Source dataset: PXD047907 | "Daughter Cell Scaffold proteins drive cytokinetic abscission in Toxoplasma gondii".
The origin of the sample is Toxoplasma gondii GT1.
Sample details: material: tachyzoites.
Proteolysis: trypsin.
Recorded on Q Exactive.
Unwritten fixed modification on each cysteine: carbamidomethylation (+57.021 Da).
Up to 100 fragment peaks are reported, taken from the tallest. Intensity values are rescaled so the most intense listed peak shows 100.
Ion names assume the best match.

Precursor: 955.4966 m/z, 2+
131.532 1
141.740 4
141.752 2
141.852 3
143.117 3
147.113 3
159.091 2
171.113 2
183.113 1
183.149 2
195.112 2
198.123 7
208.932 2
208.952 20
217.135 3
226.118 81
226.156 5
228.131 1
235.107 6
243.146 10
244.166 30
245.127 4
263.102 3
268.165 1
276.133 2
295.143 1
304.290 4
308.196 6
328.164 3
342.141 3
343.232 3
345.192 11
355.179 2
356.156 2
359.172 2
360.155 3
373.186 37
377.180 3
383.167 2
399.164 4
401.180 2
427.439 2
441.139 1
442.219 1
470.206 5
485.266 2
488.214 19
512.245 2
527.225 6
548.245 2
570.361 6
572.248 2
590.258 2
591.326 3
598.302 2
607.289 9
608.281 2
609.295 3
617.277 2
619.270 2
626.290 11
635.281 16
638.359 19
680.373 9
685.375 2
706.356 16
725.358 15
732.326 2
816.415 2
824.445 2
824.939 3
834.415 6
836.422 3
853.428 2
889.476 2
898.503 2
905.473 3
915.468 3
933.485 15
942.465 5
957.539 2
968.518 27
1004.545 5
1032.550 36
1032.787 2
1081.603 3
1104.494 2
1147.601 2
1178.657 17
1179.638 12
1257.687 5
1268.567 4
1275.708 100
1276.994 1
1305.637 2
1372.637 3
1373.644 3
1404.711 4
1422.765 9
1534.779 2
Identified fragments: y1 +K (147.113), y2 +P (244.166), y3 +V (343.232), y5 +QV (570.361), y8 +PWD (968.518), y9 +L (1081.603), y10 +P (1178.657), y11 +P (1275.708), y11++ (638.359), y12 +F (1422.765), y14++ +PQ (824.445), b2 +DF (263.102), b3 +P (360.155), b4 +Q (488.214), b5 +F (635.281), b6 +P (732.326), b8 +PL (942.465), y2-H2O (226.156), y11-H2O (1257.687), y15-NH3++ (889.476), b3-H2O (342.141), b4-H2O (470.206), b5-H2O (617.277), a2 (235.107), a5 (607.289), internal PPL (308.196), internal FPQ (373.186), internal PWD (399.164), internal PWDQ (527.225), internal PPLPW (591.326), internal PWDQV (626.290), internal PQFPPL (680.373), internal PPLPWD (706.356), internal PWDQVV (725.358), Imm-W (159.091), y14++ M+1 (824.939)
Candidates, best first:
- DFPQFPPLPWDQVVPK (confidence 99%)
Mods: none; Mass error: +0.6 ppm; Share of listed intensity explained: 56%; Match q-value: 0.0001; Source protein: Cyclin-dependent kinase 2 homolog (TGGT1_218220, A0A125YRL6); Position in protein: 237-252; Protein's organism: Toxoplasma gondii; Observed mass: 1908.979 Da; Residues the ladder does not order: D1-F2, P9-D11, Q12-V13